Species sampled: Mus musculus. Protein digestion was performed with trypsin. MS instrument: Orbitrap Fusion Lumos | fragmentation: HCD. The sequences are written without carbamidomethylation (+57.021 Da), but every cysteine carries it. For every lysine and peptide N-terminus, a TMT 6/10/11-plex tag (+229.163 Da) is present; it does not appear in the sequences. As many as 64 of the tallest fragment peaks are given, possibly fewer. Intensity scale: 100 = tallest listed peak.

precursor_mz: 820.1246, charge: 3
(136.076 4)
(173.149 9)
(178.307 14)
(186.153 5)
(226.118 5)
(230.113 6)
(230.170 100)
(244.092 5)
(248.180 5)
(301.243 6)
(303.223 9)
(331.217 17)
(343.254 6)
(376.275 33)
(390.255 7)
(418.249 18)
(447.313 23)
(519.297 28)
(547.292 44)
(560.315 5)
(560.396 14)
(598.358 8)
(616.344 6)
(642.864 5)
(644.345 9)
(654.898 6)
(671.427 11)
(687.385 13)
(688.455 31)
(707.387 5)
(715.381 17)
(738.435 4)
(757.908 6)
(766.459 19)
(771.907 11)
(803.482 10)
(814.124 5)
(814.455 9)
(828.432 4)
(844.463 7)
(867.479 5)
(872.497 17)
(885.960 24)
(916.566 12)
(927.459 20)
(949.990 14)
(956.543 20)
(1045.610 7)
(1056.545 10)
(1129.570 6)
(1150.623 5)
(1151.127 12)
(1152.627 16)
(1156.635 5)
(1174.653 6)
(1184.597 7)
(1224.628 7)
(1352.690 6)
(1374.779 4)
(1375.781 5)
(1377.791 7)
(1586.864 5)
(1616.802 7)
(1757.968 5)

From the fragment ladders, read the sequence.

A precursor at m/z 820.1246 with charge 3+ means a neutral mass of 2457.352 Da.

y-ion series, C-terminus onward, starting at 19.018 (water plus a proton):
y1 376.275: +357.257 = K(+229.16)
y2 447.313: +71.038 = A
y3 560.396: +113.083 = L/I
y4 688.455: +128.059 = Q
y5 803.482: +115.027 = D
y6 916.566: +113.084 = L/I
y7 1045.610: +129.044 = E
y8 1174.653: +129.043 = E
Subtract the last y ion from the whole peptide (MH+): 1283.71 = a stretch that the mass alone does not identify

Take a proton (1.007) as the start and read the b series from the N-terminus:
b1 331.217: +330.210 = T with the terminal +229.16
b2 418.249: +87.032 = S
b3 547.292: +129.043 = E
b4 644.345: +97.053 = P
b5 715.381: +71.036 = A
b7 927.459: +212.078 = a gap that could be D + P

From b 927.459, y 1174.653 and the neutral mass: 357.25 = K(+229.16)

Reading, N- to C-terminus: TSEPA[212.078]KEELDQLAK (unresolved stretches are given as masses). Any L could be I.

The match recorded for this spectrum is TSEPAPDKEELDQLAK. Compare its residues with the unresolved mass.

212.078 = PD (calculated 212.080)
Calculated mass 2457.357 Da; observed 2457.352 Da.

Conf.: 99%
Interpreted peaks: tag ion (230.170) | int DQ (244.092) | a1 (303.223) | b1 (331.217) | y1 (376.275) | a2 (390.255) | b2 (418.249) | y2 (447.313) | a3 (519.297) | b3 (547.292) | y3 (560.396) | b8++ (642.864) | b4 (644.345) | y4-NH3 (671.427) | a5 (687.385) | y4 (688.455) | b9++ (707.387) | b5 (715.381) | int PAPDK (738.435) | y9++ (766.459) | b10++ (771.907) | y5 (803.482) | prec-H2O+++ (814.124) | prec-NH3+++ (814.455) | int PDKEE (828.432) | int PAPDKE (867.479) | y11++ (872.497) | b12++ (885.960) | y6 (916.566) | b7 (927.459) | b13++ (949.990) | y13++ (956.543) | y7 (1045.610) | y8-H2O (1156.635) | y8 (1174.653)